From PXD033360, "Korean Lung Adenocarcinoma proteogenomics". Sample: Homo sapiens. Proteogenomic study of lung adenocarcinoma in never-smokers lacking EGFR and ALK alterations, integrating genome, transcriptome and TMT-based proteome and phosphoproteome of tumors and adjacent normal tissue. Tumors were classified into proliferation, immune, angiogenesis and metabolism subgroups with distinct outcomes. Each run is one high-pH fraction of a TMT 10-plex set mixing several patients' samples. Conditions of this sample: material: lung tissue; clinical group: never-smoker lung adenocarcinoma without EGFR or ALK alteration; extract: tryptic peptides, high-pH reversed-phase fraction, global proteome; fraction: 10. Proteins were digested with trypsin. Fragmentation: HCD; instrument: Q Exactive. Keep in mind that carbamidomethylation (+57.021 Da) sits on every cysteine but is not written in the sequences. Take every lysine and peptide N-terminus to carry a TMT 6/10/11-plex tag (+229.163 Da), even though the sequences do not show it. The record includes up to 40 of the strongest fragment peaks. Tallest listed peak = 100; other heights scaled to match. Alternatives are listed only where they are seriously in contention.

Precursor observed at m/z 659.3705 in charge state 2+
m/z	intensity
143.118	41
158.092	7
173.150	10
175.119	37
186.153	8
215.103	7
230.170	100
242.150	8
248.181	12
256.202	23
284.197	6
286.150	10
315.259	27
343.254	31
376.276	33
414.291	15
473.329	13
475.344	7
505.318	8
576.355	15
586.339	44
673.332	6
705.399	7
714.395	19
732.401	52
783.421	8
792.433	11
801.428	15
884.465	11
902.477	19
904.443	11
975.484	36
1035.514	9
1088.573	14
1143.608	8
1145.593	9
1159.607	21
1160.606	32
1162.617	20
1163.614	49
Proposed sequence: IAGDQSTLQR (confident)
Chemical formula: C52[13C]4H97N16[15N]O19 | Precursor mass error: +1.0 ppm | Share of listed intensity explained: 55% | Bonds covered: 7 of 9 | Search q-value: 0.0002 | Observed mass: 1316.726 Da | Order taken from the database: G3-D4, L8-Q9
Ion assignments: 158.092 is y1-NH3 | 175.119 is y1 | 230.170 is intact tag | 242.150 is internal-LQ | 286.150 is y2-NH3 | 315.259 is a1 | 343.254 is b1 | 414.291 is b2 | 586.339 is b4 | 714.395 is b5 | 732.401 is y6 | 783.421 is b6-H2O | 801.428 is b6 | 884.465 is b7-H2O | 902.477 is b7 | 904.443 is y8 | 975.484 is y9